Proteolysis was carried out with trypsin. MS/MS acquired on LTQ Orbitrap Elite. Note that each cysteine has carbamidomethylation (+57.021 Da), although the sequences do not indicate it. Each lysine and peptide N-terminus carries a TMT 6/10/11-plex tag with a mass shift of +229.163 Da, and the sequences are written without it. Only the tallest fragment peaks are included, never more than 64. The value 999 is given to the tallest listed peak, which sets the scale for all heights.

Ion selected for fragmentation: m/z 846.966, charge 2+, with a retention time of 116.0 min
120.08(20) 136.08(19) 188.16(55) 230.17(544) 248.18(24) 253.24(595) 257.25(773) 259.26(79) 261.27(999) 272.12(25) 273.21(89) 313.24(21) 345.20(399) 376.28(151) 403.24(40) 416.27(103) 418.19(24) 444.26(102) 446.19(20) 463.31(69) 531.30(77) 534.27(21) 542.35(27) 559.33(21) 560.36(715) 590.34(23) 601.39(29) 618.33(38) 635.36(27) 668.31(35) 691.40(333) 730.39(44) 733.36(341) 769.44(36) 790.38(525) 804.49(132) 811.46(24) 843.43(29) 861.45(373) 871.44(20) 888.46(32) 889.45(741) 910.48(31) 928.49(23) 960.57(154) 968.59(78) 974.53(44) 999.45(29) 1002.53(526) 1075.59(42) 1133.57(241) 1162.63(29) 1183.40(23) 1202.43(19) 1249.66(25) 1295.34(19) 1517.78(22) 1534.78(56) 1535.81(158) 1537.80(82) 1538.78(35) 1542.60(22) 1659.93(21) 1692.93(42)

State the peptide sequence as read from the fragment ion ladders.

In neutral form, the 2+ precursor at m/z 846.966 has a mass of 1691.917 Da.

y ladder from the C-terminus, baseline water + proton = 19.018:
y1 376.28: +357.26 = K(+229.16)
y2 463.31: +87.03 = S
y3 560.36: +97.05 = P
y4 691.40: +131.04 = M
y5 804.49: +113.09 = L/I
y7 960.57: +156.08 = a gap, perhaps G + V
y8 1075.59: +115.02 = D
y9 1162.63: +87.04 = S
y10 1249.66: +87.03 = S
From the final y ion to the full peptide (MH+): 443.26 = a gap, perhaps D + V, after taking off the terminal +229.16

From the N-terminus, the b series, with one proton (1.007) as its origin:
b1 345.20: +344.19 = D with the terminal +229.16
b2 444.26: +99.06 = V
b3 531.30: +87.04 = S
b4 618.33: +87.03 = S
b5 733.36: +115.03 = D
b6 790.38: +57.02 = G
b7 889.45: +99.07 = V
b8 1002.53: +113.08 = L/I
b9 1133.57: +131.04 = M
Last b ion to whole peptide (MH+, less water): 541.34 = a gap, not read here

Peptide matched to the spectrum: DVSSDGVIMPSK, computed mass 1691.917 Da. Caveat: nothing in these steps tells L from I.

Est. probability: 99%
Peak identities: y1 376.28 | y2 463.31 | y3 560.36 | y4 691.40 | y5 804.49 | y7 960.57 | y8 1075.59 | y9 1162.63 | y10 1249.66 | b1 345.20 | b2 444.26 | b3 531.30 | b4 618.33 | b5 733.36 | b6 790.38 | b7 889.45 | b8 1002.53 | b9 1133.57 | y3-H2O 542.35 | b7-H2O 871.44 | a2 416.27 | a4 590.34 | a7 861.45 | a8 974.53 | precursor 1692.93 | internal DGV 272.12 | tag ion 230.17